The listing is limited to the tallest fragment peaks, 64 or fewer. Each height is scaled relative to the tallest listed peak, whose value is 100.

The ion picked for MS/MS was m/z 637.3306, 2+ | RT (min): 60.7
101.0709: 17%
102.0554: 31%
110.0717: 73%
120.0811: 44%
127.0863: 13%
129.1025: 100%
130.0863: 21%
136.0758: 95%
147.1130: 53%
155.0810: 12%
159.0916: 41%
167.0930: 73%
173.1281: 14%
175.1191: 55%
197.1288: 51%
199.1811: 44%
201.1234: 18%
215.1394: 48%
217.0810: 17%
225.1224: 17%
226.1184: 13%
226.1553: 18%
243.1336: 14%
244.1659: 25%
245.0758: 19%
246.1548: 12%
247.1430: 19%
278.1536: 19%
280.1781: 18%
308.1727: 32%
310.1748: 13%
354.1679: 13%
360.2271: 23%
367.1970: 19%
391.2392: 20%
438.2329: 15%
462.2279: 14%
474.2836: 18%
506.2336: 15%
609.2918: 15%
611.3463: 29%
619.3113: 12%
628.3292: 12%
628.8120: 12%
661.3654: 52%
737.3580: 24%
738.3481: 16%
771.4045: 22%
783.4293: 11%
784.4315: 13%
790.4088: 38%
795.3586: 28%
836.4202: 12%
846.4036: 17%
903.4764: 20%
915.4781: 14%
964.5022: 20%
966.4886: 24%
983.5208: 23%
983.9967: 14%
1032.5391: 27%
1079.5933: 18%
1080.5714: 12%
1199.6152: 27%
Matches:
1) H[Carbamidomethyl]LDLSNVAGYK [45%]
2) [Carbamidomethyl]-HLDLSNVAGYK [35%]
The site of the modification is ambiguous.
Source protein: Protein kinase C and casein kinase substrate in neurons protein 2 (PACSIN2, Q9UNF0); Residues: 254-264
Labelled peaks, taking the likeliest candidate: 147.1130 [y(1) +K]; 310.1748 [y(2) +Y]; 367.1970 [y(3) +G]; 438.2329 [y(4) +A]; 966.4886 [y(9)]; 1079.5933 [y(10) +L]; 308.1727 [b(2) +H[Carbamidomethyl]L]; 737.3580 [b(6)]; 836.4202 [b(7) +V]; 964.5022 [b(9) +AG]; 129.1025 [y(1)-18]; 130.0863 [y(1)-17]; 167.0930 [a(1)]; 280.1781 [a(2)]; 628.3292 [p-18^2]; 628.8120 [p-17^2]; 110.0717 [immonium H]; 136.0758 [immonium Y]

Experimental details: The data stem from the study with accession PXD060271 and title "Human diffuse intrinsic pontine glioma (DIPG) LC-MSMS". Sample from Homo sapiens. The study examines how H3.3K27M oncohistones drive CREB5/ID1 expression to sustain stem-like states in diffuse intrinsic pontine glioma (DIPG) cells, and how CREB5 works with the chromatin remodeler BRG1. This dataset is an anti-Flag immunoprecipitation mass spectrometry experiment in DIPG cells, comparing a Flag-tagged bait with an empty vector control. enzyme=trypsin. Mass spectrometer: Q Exactive HF. Fragmentation method: HCD.